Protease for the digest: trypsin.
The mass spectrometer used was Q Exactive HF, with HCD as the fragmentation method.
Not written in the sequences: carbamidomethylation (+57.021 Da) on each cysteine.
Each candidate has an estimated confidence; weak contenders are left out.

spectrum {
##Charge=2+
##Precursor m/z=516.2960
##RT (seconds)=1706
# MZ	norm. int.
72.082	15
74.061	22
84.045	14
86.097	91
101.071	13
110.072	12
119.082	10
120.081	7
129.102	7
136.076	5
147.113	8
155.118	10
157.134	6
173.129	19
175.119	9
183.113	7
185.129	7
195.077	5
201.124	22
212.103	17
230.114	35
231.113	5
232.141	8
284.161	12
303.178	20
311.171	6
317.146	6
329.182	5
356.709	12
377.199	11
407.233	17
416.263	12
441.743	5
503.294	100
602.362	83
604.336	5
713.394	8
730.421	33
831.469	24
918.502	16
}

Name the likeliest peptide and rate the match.
LSTQVSIAGR, near certain

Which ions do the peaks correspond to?
503.294 -> y5, 86.097 -> immonium L/I, 602.362 -> y6, 230.114 -> internal TQ, 730.421 -> y7, 831.469 -> y8, 74.061 -> immonium T, 201.124 -> b2, 303.178 -> y3, 173.129 -> a2, 212.103 -> internal TQ-H2O, 407.233 -> y8-H2O(2+), 918.502 -> y9, 72.082 -> immonium V, 84.045 -> immonium Q-NH3, 101.071 -> immonium Q, 284.161 -> b3-H2O, 416.263 -> y4, 356.709 -> y7-H2O(2+), 175.119 -> y1, 232.141 -> y2, 713.394 -> y7-NH3, 185.129 -> internal IA, 183.113 -> b2-H2O, 157.134 -> internal IA-CO, 317.146 -> internal STQ, 311.171 -> internal TQV-H2O, 329.182 -> internal TQV

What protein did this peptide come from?
Ribonuclease G (cafA1, Q0KD66), residues 116 to 125.

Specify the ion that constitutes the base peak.
m/z 503.294 represents y5, namely the last 5 residues (SIAGR), charge 1+.

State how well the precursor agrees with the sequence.
Against the calculated m/z of 516.2958, the error is +0.3 ppm.